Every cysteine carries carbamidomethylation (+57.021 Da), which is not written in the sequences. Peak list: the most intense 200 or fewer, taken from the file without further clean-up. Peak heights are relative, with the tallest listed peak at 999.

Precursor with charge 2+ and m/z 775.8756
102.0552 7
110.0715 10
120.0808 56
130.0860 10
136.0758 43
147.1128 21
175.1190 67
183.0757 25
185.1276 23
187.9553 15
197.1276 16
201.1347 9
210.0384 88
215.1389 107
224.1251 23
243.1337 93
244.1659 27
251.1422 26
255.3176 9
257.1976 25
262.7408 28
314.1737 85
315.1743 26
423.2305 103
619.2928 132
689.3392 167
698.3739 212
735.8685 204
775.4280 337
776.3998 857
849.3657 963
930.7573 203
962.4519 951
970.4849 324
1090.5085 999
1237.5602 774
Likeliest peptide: ELAFQICHEFTR (confidence 0.99)
Modifications: only the fixed ones
Elemental formula: C69H103N19O20S
Monoisotopic mass: 1549.7347 Da
Error: +1.2 ppm
Share of listed intensity explained: 54%
Backbone bonds with an ion: 8 of 11
Organism: Chlamydomonas reinhardtii
Measured neutral mass: 1549.737 Da
Stretches of unproven order: E1-L2, H8-E9, F10-T11
Identified fragments: 1090.51 y8, 849.37 y6, 962.45 y7, 689.34 y5, 619.29 y9^2+, 215.14 a2, 423.23 y3, 243.13 b2, 314.17 b3, 175.12 y1, 120.08 Imm-F, 315.17 b3 M+1, 185.13 int LA, 110.07 Imm-H, 102.06 a1

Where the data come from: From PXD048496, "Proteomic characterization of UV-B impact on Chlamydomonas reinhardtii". Species: Chlamydomonas reinhardtii. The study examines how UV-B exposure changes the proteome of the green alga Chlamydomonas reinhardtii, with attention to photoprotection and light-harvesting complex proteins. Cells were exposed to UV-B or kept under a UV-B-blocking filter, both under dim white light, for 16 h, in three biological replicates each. Enzyme: trypsin. MS used: Q Exactive HF.